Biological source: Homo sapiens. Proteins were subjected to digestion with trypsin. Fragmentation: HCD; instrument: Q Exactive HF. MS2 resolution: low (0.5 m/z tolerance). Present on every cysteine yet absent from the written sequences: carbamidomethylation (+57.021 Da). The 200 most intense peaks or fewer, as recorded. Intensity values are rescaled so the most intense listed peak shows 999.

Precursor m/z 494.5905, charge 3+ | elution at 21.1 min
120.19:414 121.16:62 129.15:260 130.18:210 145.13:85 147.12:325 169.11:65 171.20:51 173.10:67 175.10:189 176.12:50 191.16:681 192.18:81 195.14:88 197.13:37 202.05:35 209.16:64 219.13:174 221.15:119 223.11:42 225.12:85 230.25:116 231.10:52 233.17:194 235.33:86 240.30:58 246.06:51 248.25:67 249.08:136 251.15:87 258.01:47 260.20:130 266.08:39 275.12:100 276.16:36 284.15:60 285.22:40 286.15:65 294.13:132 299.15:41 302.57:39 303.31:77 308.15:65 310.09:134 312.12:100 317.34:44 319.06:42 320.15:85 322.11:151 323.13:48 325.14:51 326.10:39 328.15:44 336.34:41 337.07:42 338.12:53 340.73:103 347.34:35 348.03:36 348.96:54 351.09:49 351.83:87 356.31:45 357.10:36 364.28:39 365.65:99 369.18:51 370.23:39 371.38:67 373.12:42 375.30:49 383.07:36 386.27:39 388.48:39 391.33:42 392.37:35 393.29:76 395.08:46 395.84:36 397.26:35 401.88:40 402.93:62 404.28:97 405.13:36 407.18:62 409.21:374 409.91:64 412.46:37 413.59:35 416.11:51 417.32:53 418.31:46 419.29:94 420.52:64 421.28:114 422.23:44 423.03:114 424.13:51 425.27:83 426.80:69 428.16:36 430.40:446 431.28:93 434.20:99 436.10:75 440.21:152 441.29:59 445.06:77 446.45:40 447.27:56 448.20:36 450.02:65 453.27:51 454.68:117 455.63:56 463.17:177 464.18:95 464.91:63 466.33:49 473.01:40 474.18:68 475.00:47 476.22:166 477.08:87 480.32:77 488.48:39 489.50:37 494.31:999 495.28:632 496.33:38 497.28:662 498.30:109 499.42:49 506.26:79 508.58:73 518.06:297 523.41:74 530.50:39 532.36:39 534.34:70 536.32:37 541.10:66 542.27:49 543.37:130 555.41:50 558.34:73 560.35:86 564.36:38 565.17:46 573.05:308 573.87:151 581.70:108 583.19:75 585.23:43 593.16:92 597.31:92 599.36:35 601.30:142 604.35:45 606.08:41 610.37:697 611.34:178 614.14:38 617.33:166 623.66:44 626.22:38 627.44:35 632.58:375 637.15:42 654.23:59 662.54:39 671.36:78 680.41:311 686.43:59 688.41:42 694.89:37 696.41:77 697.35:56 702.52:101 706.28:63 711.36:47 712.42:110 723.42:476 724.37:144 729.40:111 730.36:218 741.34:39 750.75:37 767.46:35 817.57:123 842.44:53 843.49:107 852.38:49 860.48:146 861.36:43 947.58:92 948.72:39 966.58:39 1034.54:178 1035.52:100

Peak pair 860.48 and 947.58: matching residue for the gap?
A difference of 87.10 is observed; it matches serine (S), residue mass 87.03.

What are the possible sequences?
AFTQSSHLIGHQR
Posterior probability: 99%

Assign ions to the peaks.
imm. F at 120.19, y1+ at 175.10, a2+ at 191.16, b2+ at 219.13, y2-NH3+ at 286.15, b3+ at 320.15, y3+ at 440.21, y3+ iso1 at 441.29, y4+ at 497.28, y4+ iso1 at 498.30, y9++ at 518.06, y5+ at 610.37, y5+ iso1 at 611.34, y11++ at 632.58, y6+ at 723.42, y6+ iso1 at 724.37, y7+ at 860.48, y7+ iso1 at 861.36, y8+ at 947.58, y8+ iso1 at 948.72, y9+ at 1034.54, y9+ iso1 at 1035.52